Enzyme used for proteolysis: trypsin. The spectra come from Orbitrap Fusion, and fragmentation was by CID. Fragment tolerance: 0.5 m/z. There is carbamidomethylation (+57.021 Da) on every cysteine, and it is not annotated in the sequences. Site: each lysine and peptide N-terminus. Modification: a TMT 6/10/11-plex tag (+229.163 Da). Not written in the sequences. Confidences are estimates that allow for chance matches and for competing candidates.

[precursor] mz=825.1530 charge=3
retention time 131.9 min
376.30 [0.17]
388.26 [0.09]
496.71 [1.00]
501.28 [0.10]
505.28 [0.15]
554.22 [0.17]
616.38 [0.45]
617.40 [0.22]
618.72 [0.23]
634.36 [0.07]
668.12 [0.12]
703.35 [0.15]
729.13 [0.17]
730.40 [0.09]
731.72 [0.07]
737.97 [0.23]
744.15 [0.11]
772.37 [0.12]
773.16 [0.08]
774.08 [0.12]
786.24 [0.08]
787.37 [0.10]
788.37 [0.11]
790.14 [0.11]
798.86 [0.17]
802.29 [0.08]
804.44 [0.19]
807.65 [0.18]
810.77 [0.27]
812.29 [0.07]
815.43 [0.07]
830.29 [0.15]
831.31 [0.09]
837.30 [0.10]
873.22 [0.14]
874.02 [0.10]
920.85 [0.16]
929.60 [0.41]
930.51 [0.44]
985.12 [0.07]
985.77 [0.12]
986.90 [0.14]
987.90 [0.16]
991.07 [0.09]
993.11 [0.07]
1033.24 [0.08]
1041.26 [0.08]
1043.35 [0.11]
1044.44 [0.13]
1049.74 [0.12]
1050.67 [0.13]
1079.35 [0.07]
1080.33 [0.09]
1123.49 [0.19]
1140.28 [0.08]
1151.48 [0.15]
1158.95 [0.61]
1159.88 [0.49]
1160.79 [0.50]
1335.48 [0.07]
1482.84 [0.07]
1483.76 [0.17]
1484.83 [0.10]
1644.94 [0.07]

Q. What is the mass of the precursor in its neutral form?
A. It comes to 2472.437 Da, via (m/z − 1.00728) × 3.

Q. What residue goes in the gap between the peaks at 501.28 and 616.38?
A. It works out to 115.10, which fits aspartate (D) (residue mass 115.03).

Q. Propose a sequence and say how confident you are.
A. SAIDLTPIVVEDKEEK
Match confidence: 0.99

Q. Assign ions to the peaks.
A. y1 376.30, y2 505.28, y3 634.36, y4++ 496.71, y7++ 668.12, y9++ 774.08, y11++ 873.22, y12++ 929.60, y13++ 986.90, y15++ 1079.35, b2 388.26, b3 501.28, b4 616.38, b6 830.29, b12 1482.84, b14++ 985.12, b15++ 1049.74, b6-H2O 812.29, b13++ or y12-H2O++ 920.85, b4 iso1 617.40, b6 iso1 831.31

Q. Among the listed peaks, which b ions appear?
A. b2, b3, b4, b6, b12, b14 and b15.